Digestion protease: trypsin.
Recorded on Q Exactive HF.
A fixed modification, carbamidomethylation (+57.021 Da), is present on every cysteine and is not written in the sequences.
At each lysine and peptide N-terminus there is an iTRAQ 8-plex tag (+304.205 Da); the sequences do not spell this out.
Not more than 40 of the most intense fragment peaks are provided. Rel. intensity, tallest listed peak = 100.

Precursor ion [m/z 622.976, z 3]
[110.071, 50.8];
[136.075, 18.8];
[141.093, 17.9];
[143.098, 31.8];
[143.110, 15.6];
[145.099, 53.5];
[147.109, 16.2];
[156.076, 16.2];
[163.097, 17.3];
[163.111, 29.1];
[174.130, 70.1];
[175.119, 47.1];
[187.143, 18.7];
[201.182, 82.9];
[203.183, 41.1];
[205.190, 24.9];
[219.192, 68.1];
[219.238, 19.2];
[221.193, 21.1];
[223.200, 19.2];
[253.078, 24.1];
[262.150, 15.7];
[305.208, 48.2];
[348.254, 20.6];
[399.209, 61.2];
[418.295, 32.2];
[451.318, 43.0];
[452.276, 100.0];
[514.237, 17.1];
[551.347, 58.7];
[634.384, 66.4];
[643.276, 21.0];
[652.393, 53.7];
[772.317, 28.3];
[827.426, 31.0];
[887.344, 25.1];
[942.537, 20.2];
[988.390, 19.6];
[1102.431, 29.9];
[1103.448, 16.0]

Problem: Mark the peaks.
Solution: 110.071 Imm-H | 175.119 y1 | 262.150 y2 | 399.209 y3 | 452.276 b1 | 514.237 y4 | 551.347 b2 | 634.384 b3-H2O | 643.276 y5 | 652.393 b3 | 772.317 y6 | 887.344 y7 | 988.390 y8 | 1102.431 y9

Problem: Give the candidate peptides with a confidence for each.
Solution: FVTINTDEEDHSR
Estimated probability: 0.99

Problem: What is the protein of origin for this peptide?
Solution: Protein disulfide-isomerase (C7M84_022855, A0A423U5I3), residues 319 to 331 (not unique: other genes encoding it, 2).